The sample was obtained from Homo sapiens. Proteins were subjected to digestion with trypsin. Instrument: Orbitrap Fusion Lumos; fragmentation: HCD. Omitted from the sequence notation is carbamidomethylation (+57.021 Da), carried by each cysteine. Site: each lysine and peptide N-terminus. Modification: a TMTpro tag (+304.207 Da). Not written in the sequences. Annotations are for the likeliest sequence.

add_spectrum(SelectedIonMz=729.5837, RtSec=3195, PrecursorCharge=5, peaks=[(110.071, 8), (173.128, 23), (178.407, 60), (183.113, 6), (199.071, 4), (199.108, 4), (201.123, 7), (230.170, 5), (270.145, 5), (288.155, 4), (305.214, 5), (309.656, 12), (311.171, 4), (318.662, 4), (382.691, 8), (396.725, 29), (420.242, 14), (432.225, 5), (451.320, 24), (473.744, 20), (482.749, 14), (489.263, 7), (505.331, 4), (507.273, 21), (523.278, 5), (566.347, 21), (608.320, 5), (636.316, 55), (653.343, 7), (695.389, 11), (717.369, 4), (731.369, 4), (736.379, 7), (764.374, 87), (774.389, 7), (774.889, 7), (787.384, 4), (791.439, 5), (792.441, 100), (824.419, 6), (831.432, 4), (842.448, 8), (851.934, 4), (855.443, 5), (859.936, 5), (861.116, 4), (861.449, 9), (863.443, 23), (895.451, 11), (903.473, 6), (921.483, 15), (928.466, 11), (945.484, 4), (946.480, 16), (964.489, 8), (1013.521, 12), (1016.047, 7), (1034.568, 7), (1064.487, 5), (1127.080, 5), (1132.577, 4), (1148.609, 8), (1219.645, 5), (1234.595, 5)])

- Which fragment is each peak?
  451.320 is y1+; 566.347 is y2+; 695.389 is y3+; 792.441 is y4+; 396.725 is y4++; 921.483 is y5+; 1034.568 is y6+; 1148.609 is y7+; 1219.645 is y8+; 824.419 is y12++; 859.936 is y13++; 928.466 is y14++; 1013.521 is y16++; 1127.080 is y18++; 861.116 is y21+++; 420.242 is b1+; 507.273 is b2+; 636.316 is b3+; 764.374 is b4+; 863.443 is b5+; 964.489 is b6+; 903.473 is y5-H2O+; 489.263 is b2-H2O+; 946.480 is b6-H2O+; 1132.577 is b8-H2O+; 608.320 is a3+; 736.379 is a4+; 173.128 is int VT-CO; 183.113 is int VT-H2O; 201.123 is int VT; 270.145 is int TVS-H2O; 288.155 is int TVS; 110.071 is imm H; 305.214 is cleaved tag; 861.449 is y21+++ 13C

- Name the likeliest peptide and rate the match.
  DSEQVTVSLQNLGIHAGAYHANLEPEDK
Match probability: 0.99